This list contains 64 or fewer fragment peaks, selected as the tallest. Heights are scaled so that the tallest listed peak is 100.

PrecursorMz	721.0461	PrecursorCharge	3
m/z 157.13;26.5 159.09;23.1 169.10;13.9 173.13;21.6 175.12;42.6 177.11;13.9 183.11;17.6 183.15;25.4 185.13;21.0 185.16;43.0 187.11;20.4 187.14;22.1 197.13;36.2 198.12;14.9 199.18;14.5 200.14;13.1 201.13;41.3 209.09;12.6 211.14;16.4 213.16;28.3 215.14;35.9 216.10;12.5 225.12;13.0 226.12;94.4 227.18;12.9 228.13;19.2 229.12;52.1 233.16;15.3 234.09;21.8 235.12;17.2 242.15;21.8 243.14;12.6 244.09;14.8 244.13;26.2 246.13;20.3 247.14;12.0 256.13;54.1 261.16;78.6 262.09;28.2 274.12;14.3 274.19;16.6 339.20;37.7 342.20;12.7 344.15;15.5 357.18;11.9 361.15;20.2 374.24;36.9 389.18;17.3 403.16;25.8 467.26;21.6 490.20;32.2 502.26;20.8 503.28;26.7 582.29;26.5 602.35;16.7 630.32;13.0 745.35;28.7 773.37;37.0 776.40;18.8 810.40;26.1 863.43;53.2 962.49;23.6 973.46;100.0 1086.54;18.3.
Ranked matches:
* YPQLQDLDILVSC(pam)VEINK (prob. 0.90)
Modifications: propionamide on C13; Molecular formula: C96H157N23O31S; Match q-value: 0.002; Precursor neutral mass: 2160.116 Da
Interpreted peaks: [(243.14, "y4-H2O^2+"), (244.13, "y2-NH3"), (261.16, "y2"), (339.20, "internal-PQL"), (342.20, "internal-LDI"), (344.15, "internal-DLD"), (357.18, "internal-LQD"), (361.15, "internal-VSC(pam)"), (374.24, "y3"), (389.18, "b3"), (403.16, "internal-C(pam)VE"), (467.26, "internal-PQLQ"), (490.20, "internal-SC(pam)VE"), (502.26, "b4"), (503.28, "y4"), (582.29, "internal-PQLQD"), (602.35, "y5"), (630.32, "b5"), (745.35, "b6"), (776.40, "y6"), (863.43, "y7"), (962.49, "y8"), (973.46, "b8"), (1086.54, "b9")]

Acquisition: The protease here was trypsin. The method of fragmentation was HCD.